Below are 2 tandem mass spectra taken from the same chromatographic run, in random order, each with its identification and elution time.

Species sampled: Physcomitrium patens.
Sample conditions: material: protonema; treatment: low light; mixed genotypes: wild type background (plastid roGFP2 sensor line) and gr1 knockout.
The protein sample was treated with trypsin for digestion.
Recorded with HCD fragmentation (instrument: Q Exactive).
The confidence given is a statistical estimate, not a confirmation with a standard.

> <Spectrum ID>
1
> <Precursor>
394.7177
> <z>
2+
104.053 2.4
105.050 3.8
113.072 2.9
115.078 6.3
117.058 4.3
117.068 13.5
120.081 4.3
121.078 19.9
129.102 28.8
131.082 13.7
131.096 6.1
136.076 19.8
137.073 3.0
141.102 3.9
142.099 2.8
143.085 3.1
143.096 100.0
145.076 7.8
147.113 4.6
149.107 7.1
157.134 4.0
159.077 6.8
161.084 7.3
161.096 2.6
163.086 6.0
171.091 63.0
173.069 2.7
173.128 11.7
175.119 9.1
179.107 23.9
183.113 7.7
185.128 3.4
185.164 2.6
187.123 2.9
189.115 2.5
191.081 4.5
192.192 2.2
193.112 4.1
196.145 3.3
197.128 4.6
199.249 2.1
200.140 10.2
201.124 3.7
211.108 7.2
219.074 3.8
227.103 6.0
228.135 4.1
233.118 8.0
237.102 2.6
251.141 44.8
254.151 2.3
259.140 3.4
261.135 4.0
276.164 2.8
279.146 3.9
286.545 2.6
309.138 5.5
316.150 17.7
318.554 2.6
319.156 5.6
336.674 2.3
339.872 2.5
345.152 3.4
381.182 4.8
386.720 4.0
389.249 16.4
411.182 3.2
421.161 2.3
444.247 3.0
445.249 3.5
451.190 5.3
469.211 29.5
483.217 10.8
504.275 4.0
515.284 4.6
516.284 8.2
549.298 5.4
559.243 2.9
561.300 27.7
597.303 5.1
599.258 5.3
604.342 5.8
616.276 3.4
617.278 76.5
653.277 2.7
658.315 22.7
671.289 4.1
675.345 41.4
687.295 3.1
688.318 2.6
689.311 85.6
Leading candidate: INGDLTR, 99%
Peak annotations: 175.119 is y(1), 200.140 is a(2), 211.108 is b(2)-NH3, 228.135 is b(2), 259.140 is y(2)-NH3, 276.164 is y(2), 389.249 is y(3), 504.275 is y(4), 561.300 is y(5), 658.315 is y(6)-NH3, 675.345 is y(6)
RT: 40.7 min

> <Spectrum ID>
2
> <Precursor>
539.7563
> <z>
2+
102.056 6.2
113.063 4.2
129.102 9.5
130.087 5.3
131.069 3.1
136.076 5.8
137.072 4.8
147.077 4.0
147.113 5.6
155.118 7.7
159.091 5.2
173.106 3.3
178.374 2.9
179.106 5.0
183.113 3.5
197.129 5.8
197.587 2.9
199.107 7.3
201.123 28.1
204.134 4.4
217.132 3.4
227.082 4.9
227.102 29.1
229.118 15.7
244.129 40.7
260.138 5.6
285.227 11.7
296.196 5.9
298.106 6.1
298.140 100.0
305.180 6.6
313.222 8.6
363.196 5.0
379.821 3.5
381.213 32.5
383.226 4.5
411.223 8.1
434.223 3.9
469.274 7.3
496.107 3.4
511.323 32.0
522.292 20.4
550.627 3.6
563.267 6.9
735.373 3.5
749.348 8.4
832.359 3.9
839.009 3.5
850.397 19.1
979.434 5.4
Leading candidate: VETWEESAK, 99%
Peak annotations: 102.056 is imm(E), 129.102 is y(1)-H2O, 130.087 is y(1)-NH3, 147.113 is y(1), 159.091 is imm(W), 201.123 is a(2), 229.118 is b(2), 305.180 is y(3), 434.223 is y(4), 563.267 is y(5), 749.348 is y(6), 850.397 is y(7), 979.434 is y(8)
RT: 59.2 min